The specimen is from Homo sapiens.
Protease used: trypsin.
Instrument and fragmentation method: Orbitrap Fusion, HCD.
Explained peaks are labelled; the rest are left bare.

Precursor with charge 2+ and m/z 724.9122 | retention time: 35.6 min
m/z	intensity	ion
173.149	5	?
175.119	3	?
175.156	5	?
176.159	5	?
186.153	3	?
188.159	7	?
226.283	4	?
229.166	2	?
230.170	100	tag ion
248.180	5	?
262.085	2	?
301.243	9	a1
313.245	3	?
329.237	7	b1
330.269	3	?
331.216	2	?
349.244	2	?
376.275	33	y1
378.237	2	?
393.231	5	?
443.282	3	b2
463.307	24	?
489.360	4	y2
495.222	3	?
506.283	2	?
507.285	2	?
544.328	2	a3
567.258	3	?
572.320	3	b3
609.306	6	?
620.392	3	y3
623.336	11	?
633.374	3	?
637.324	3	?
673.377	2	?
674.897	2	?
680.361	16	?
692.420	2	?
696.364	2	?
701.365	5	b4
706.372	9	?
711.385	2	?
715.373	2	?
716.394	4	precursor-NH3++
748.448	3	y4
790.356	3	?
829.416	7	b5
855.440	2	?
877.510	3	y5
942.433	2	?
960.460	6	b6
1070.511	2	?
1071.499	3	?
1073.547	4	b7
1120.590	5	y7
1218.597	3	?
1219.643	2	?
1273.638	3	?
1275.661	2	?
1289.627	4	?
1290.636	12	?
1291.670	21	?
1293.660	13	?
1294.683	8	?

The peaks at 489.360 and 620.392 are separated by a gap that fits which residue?
Difference 131.032, in line with methionine (M) (residue mass 131.040).

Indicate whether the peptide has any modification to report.
Yes, record a TMT 6/10/11-plex tag on the N-terminus and a TMT 6/10/11-plex tag on K8.

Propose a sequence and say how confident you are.
(tmt)-VNEEQMIK(tmt)
Match confidence: near certain, 99%

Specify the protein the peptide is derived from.
Centrosomal protein of 152 kDa (CEP152, O94986), residues 320 to 327.